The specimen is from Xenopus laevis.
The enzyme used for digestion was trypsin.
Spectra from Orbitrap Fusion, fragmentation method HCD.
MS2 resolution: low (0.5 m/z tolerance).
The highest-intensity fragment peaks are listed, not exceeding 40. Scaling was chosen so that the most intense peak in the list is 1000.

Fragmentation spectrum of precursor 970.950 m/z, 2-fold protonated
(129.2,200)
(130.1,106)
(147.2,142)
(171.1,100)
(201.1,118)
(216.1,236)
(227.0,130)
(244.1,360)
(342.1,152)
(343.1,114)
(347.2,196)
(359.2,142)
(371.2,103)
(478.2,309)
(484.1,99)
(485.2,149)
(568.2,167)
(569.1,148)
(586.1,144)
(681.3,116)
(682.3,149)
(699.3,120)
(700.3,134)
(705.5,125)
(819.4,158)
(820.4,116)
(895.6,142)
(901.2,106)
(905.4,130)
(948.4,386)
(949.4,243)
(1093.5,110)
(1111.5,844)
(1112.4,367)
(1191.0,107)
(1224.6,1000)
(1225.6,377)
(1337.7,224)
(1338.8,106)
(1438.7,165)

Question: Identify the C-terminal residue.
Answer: Lysine, i.e. K.

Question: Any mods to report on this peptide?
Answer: No, none.

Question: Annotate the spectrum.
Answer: 147.2: y1 +K | 347.2: y3 +AE | 478.2: y4 +M | 705.5: y6 +NL | 819.4: y7 +N | 948.4: y8 +E | 1111.5: y9 +Y | 1224.6: y10 +I | 1337.7: y11 +I | 1438.7: y12 +T | 244.1: b2 +NE | 359.2: b3 +D | 1093.5: y9-H2O | 227.0: b2-NH3 | 342.1: b3-NH3 | 485.2: b5-H2O | 586.1: b6-H2O | 699.3: b7-H2O | 700.3: b7-NH3 | 216.1: a2 | 949.4: y8 M+1 | 1112.4: y9 M+1 | 1225.6: y10 M+1 | 1338.8: y11 M+1

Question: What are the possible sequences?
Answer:
1. NEDGSTIIYENNLMAEK | high, 99%

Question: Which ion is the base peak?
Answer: Ion y10 is the peak at m/z 1224.6: the last 10 residues (IYENNLMAEK), charge 1+.

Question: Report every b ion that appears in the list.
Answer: b2 and b3.